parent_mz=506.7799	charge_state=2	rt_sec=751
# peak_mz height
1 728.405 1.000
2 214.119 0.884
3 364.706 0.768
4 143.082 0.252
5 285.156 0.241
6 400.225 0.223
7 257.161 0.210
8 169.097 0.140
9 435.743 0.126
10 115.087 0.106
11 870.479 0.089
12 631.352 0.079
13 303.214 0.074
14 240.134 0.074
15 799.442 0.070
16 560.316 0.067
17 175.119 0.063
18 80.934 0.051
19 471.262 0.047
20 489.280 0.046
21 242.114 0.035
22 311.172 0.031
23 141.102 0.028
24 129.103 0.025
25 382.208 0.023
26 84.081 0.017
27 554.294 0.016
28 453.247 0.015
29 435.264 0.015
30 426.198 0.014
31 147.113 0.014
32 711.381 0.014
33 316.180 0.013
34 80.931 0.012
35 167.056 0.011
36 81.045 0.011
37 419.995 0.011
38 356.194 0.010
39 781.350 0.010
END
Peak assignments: y7+ 728.41 | b3+ 214.12 | y7++ 364.71 | b2+ 143.08 | b4+ 285.16 | y8++ 400.23 | a4+ 257.16 | internal AP 169.10 | y9++ 435.74 | a2+ 115.09 | y9+ 870.48 | y6+ 631.35 | y2+ 303.21 | internal AAP 240.13 | y8+ 799.44 | y5+ 560.32 | y1+ 175.12 | y10++ 471.26 | y4+ 489.28 | internal AAAP 311.17 | internal AP-CO 141.10 | b5+ 382.21 | imm K-NH3 84.08 | internal PAAGEK 554.29 | b6+ 453.25 | internal PAAGE 426.20 | y7-NH3+ 711.38 | y6++ 316.18 | y7-NH3++ 356.19
Best hit: AAAAPAAGEKR
Confidence in the match: high, 99%
Calculated mass: 1011.5461 Da
Share of listed intensity explained: 96%
Bonds covered: 9 of 10
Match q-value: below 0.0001
Order taken from the database: G8-E9

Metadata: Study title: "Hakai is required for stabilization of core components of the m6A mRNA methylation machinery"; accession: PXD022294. The material is from Drosophila melanogaster. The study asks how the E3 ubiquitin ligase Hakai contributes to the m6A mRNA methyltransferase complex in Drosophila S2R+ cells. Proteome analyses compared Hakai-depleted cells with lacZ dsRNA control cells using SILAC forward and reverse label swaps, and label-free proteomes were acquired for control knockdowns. Sample conditions: strain: S2R+; material: cells; genotype: control knockdown (lacZ dsRNA). Digest: trypsin. Note that the data were acquired on Q Exactive Plus with HCD fragmentation.